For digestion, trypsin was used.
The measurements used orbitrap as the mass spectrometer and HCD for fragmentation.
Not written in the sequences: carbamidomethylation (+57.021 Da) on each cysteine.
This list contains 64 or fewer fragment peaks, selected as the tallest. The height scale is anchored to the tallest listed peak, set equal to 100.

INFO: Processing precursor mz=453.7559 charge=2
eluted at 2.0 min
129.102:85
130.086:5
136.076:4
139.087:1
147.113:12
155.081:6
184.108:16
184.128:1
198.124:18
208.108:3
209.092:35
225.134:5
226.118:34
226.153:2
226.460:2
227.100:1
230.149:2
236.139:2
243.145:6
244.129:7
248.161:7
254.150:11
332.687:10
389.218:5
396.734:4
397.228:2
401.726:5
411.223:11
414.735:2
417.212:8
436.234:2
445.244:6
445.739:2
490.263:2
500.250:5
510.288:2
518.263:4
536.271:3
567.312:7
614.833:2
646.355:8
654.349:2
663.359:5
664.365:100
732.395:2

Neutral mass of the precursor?
The neutral mass is 905.497 Da, from (m/z − 1.00728) × 2.

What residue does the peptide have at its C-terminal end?
K = lysine.

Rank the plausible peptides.
NKPGVYTK
How sure: firm
Close rivals: none

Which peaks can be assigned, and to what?
| m/z | ion |
|---|---|
| 147.113 | y1 |
| 248.161 | y2 |
| 411.223 | y3 |
| 510.288 | y4 |
| 567.312 | y5 |
| 664.365 | y6 |
| 332.687 | y6^2 |
| 396.734 | y7^2 |
| 243.145 | b2 |
| 129.102 | y1-H2O |
| 130.086 | y1-NH3 |
| 230.149 | y2-H2O |
| 646.355 | y6-H2O |
| 225.134 | b2-H2O |
| 226.118 | b2-NH3 |
| 445.244 | precursor-NH3^2 |
| 155.081 | internal PG |
| 226.153 | internal KP |
| 254.150 | internal PGV |
| 417.212 | internal PGVY |
| 518.263 | internal PGVYT |
| 136.076 | Imm-Y |

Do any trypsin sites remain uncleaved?
Missed sites: 0.

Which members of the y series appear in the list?
y1, y2, y3, y4, y5, y6 and y7.